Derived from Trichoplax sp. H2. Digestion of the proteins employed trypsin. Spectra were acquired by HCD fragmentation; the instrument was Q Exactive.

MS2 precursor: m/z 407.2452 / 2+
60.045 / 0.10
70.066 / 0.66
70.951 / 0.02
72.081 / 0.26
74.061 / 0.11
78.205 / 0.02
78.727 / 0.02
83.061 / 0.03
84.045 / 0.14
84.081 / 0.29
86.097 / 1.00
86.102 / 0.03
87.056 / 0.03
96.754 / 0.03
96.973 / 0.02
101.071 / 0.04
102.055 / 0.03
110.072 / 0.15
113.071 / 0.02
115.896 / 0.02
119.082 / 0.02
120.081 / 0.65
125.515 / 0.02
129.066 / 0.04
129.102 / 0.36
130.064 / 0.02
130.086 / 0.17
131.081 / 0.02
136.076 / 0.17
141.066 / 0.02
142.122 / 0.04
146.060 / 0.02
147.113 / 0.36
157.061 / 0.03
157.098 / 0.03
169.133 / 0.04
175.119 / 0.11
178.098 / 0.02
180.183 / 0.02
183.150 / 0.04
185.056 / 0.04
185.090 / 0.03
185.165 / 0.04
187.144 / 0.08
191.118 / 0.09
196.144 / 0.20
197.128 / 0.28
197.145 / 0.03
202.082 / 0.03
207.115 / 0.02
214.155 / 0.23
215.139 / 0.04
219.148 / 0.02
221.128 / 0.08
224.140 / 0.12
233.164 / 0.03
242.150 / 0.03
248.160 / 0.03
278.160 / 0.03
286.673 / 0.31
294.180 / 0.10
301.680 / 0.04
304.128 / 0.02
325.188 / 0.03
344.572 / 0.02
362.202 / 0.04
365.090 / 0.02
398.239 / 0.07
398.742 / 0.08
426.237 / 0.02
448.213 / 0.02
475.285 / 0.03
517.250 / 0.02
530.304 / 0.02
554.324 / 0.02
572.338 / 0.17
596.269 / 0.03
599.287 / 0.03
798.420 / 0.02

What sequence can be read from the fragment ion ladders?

The neutral mass is 812.476 Da for the 2+ precursor at m/z 407.2452.

From the C-terminus, the y series, with water plus one proton (19.018) as its origin:
y1 147.113: +128.095 = K
y2 248.160: +101.047 = T
y3 362.202: +114.042 = N
y4 475.285: +113.083 = L/I
y5 572.338: +97.053 = P
Final y -> MH+: 241.15 = possibly L/I + Q (order not shown)

Reading, N- to C-terminus: [241.15]PLNTK (unresolved stretches are given as masses). L = Leu or Ile.

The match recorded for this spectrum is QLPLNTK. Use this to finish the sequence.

QL weighs 241.143, for the gap of 241.15.
Total: 812.476 Da calculated, 812.476 Da from the precursor.

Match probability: 0.95
Peak assignments: 70.066 imm P | 74.061 imm T | 84.045 imm Q-NH3 | 84.081 imm K-NH3 | 86.097 imm L/I | 87.056 imm N | 101.071 a1 | 129.102 y1-H2O | 130.086 y1-NH3 | 147.113 y1 | 214.155 a2 | 224.140 b2-H2O | 242.150 b2 | 248.160 y2 | 278.160 y5-NH3++ | 286.673 y5++ | 325.188 int(PLN) | 362.202 y3 | 398.239 prec-H2O++ | 426.237 int(PLNT) | 475.285 y4 | 554.324 y5-H2O | 572.338 y5